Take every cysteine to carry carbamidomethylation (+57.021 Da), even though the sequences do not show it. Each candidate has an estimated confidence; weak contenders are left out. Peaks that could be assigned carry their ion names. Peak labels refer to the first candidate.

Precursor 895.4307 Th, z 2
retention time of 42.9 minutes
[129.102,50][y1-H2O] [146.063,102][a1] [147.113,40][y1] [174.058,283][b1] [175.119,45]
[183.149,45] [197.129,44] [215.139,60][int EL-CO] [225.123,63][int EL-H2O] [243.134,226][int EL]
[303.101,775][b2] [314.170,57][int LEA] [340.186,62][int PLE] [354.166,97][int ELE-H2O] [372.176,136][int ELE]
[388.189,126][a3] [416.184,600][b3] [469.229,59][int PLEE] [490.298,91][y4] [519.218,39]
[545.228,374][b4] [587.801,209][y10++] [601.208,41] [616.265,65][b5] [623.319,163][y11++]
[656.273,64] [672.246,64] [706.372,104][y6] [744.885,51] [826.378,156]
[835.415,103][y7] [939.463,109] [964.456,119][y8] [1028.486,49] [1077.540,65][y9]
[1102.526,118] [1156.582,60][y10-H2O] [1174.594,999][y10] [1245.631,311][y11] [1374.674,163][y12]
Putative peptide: (+42.01)-MELEAPLEESESQKK
P(correct): 0.99
PTMs: acetylation on the N-terminus
Formula: C75H124N18O30S
Precursor mass error: +0.9 ppm
Intensity explained: 87%
Order not shown by the fragments: S10-E11, S12-K14

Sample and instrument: This one is from Homo sapiens. Fragmentation used: HCD.